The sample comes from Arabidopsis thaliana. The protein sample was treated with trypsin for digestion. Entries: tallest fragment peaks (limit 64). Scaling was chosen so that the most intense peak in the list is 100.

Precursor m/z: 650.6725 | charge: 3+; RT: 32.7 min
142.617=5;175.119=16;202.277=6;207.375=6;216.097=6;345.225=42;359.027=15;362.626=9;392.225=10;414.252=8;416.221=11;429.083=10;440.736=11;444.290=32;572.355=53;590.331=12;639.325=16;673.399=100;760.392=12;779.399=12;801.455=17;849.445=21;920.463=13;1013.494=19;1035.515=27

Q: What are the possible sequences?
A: KSQVFSTAADNQTQVGIR - 0.99

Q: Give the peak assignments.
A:
ion	m/z
y1	175.12
int. SQ	216.10
y3	345.23
y7-H2O++	392.23
b8-H2O++	416.22
y4	444.29
y5	572.36
b5	590.33
y6	673.40
b7-H2O	760.39
y7	801.46
b8	849.45
y9-NH3	1013.49
b10	1035.52

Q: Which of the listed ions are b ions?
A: b5, b8 and b10.

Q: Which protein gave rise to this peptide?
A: Heat shock 70 kDa protein 10, mitochondrial (HSP70-10, Q9LDZ0), residues 471 to 488; number of other genes with the same peptide: 3.

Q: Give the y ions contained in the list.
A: y1, y3, y4, y5, y6 and y7.

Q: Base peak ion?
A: The peak at m/z 673.399 is the ion y6, which here means the last 6 residues (TQVGIR), charge 1+.